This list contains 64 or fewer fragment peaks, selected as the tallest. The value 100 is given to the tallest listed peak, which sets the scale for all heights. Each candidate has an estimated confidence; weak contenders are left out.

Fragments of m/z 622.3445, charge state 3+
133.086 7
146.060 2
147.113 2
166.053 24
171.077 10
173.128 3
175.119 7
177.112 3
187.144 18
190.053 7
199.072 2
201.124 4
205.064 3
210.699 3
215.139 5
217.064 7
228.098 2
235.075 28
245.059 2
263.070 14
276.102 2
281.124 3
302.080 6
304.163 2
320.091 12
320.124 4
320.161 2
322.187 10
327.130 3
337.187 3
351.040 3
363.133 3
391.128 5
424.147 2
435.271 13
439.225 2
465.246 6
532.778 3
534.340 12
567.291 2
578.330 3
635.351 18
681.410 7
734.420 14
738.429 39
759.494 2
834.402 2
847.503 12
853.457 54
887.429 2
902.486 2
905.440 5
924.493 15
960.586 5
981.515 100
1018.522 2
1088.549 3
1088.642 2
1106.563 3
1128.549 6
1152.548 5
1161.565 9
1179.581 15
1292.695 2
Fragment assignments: 147.113 -> y1 +K, 337.187 -> y2 +W[Trp->Kynurenin], 465.246 -> y4 +GA, 578.330 -> y5 +L, 635.351 -> y6 +G, 734.420 -> y7 +V, 847.503 -> y8 +L, 960.586 -> y9 +I, 1088.642 -> y11 +GA, 1292.695 -> y13 +GM[Oxidation], 215.139 -> b2 +TI, 834.402 -> b9, 905.440 -> b10 +A, 1018.522 -> b11 +I, 320.161 -> y2-17, 887.429 -> b10-18, 187.144 -> a2
Candidates, best first:
#1 TIGSTIGM[Oxidation]GAILVGLGAW[Trp->Kynurenin]K (confidence 90%)
Mass error: -0.6 ppm
Share of listed intensity explained: 18%
Backbone bonds with an ion: 12 of 18
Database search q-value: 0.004
Source protein: Uncharacterized protein (NVIE_004910, A0A060HM83)
Protein's organism: Nitrososphaera viennensis
Order taken from the database: T1-I2, G3-I6, G7-M8, G16-A17

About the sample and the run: The biological material was derived from Nitrososphaera viennensis EN76. The sample: strain: EN76; material: membrane fraction; medium: freshwater medium with ammonium chloride and pyruvate; setting: continuous bioreactor culture; extract: n-dodecyl-beta-D-maltoside solubilised membrane proteins, gel bands. Digestion of the proteins employed trypsin. These spectra were measured on Q Exactive HF. Peaks come from MaxQuant's processed lists, in which most multiply charged fragments are given as 1+.